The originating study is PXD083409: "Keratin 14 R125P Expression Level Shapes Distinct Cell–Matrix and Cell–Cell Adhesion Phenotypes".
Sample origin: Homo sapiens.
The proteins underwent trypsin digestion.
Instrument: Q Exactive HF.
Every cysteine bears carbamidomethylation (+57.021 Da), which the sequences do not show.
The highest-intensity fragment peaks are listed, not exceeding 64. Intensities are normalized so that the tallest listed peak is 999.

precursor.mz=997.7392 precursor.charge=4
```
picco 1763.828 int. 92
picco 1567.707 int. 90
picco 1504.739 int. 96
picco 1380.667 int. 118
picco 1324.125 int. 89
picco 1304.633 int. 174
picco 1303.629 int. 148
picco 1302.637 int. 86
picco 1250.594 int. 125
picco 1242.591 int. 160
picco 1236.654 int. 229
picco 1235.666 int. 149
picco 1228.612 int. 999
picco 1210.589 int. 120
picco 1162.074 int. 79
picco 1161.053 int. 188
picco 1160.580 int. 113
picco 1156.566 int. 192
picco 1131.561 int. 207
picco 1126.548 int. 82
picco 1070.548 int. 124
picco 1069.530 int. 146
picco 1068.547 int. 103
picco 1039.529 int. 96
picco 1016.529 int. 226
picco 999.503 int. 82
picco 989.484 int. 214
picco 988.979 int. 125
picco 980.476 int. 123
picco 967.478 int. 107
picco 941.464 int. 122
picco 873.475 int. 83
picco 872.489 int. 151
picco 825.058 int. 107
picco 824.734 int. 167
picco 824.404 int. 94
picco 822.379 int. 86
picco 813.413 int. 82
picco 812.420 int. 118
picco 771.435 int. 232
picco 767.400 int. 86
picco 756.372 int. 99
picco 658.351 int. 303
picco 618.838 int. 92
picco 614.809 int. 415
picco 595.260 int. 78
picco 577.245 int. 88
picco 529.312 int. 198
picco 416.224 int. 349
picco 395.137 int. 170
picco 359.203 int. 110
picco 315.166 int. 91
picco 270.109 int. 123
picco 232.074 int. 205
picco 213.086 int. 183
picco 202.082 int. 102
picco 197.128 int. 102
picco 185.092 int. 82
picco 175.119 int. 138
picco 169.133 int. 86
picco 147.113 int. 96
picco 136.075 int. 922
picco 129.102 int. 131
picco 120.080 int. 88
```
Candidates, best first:
1. ACYLSINPQ[Deamidated]KDETLETEKAQYYLPDGSTIEIGPSR (55%)
2. ACYLSINPQKDETLETEKAQ[Deamidated]YYLPDGSTIEIGPSR (25%)
3. ACYLSIN[Deamidated]PQKDETLETEKAQYYLPDGSTIEIGPSR (10%)
The fragments leave the site open.
Organism: Homo sapiens
Measured neutral mass: 3986.928 Da
Peak assignments (top candidate):
```
picco 1763.828 int. 92 = b15
picco 1567.707 int. 90 = unknown
picco 1504.739 int. 96 = y14
picco 1380.667 int. 118 = b23^2
picco 1324.125 int. 89 = b22^2
picco 1304.633 int. 174 = unknown
picco 1303.629 int. 148 = unknown
picco 1302.637 int. 86 = unknown
picco 1250.594 int. 125 = unknown
picco 1242.591 int. 160 = b21^2
picco 1236.654 int. 229 = unknown
picco 1235.666 int. 149 = unknown
picco 1228.612 int. 999 = y12
picco 1210.589 int. 120 = b32^3
picco 1162.074 int. 79 = unknown
picco 1161.053 int. 188 = b20^2
picco 1160.580 int. 113 = unknown
picco 1156.566 int. 192 = unknown
picco 1131.561 int. 207 = y11
picco 1126.548 int. 82 = unknown
picco 1070.548 int. 124 = unknown
picco 1069.530 int. 146 = unknown
picco 1068.547 int. 103 = unknown
picco 1039.529 int. 96 = unknown
picco 1016.529 int. 226 = y10
picco 999.503 int. 82 = y10-17
picco 989.484 int. 214 = y18-17^2
picco 988.979 int. 125 = unknown
picco 980.476 int. 123 = unknown
picco 967.478 int. 107 = unknown
picco 941.464 int. 122 = unknown
picco 873.475 int. 83 = unknown
picco 872.489 int. 151 = y8
picco 825.058 int. 107 = unknown
picco 824.734 int. 167 = unknown
picco 824.404 int. 94 = unknown
picco 822.379 int. 86 = b7
picco 813.413 int. 82 = unknown
picco 812.420 int. 118 = unknown
picco 771.435 int. 232 = y7
picco 767.400 int. 86 = unknown
picco 756.372 int. 99 = unknown
picco 658.351 int. 303 = y6
picco 618.838 int. 92 = unknown
picco 614.809 int. 415 = y12^2
picco 595.260 int. 78 = b5
picco 577.245 int. 88 = b5-18
picco 529.312 int. 198 = y5
picco 416.224 int. 349 = y4
picco 395.137 int. 170 = b3
picco 359.203 int. 110 = y3
picco 315.166 int. 91 = SIN internal
picco 270.109 int. 123 = PDG internal
picco 232.074 int. 205 = b2
picco 213.086 int. 183 = PD internal
picco 202.082 int. 102 = unknown
picco 197.128 int. 102 = unknown
picco 185.092 int. 82 = PS internal
picco 175.119 int. 138 = y1
picco 169.133 int. 86 = unknown
picco 147.113 int. 96 = unknown
picco 136.075 int. 922 = immonium Y
picco 129.102 int. 131 = unknown
picco 120.080 int. 88 = unknown
```